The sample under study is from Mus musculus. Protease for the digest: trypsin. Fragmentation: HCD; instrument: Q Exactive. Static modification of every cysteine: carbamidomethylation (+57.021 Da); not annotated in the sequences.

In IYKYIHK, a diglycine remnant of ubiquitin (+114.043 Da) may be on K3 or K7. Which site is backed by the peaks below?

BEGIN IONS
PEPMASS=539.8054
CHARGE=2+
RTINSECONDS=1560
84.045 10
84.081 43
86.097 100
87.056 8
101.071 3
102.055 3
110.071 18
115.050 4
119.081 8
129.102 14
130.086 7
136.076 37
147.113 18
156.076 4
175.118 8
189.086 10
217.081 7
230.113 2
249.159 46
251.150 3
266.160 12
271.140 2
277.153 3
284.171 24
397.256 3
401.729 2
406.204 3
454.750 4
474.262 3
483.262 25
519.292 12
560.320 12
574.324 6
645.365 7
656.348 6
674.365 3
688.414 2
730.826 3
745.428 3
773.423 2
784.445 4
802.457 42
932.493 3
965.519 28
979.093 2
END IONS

Take y1 at 147.113, y2 at 284.171 and y4 at 560.320: this evidence fits K3 and not K7. Site assignment: K3 (IYK[GG]YIHK).

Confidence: 99%
Ions assigned:
* 84.081 = immonium K-17
* 86.097 = immonium L/I
* 110.071 = immonium H
* 129.102 = y1-18
* 130.086 = y1-17
* 136.076 = immonium Y
* 147.113 = y1
* 249.159 = a2
* 251.150 = internal-IH
* 266.160 = y2-18
* 277.153 = b2
* 284.171 = y2
* 397.256 = y3
* 401.729 = y5^2
* 483.262 = y6^2
* 519.292 = b3
* 560.320 = y4
* 656.348 = internal-K[GG]YIH
* 802.457 = y5
* 932.493 = b6
* 965.519 = y6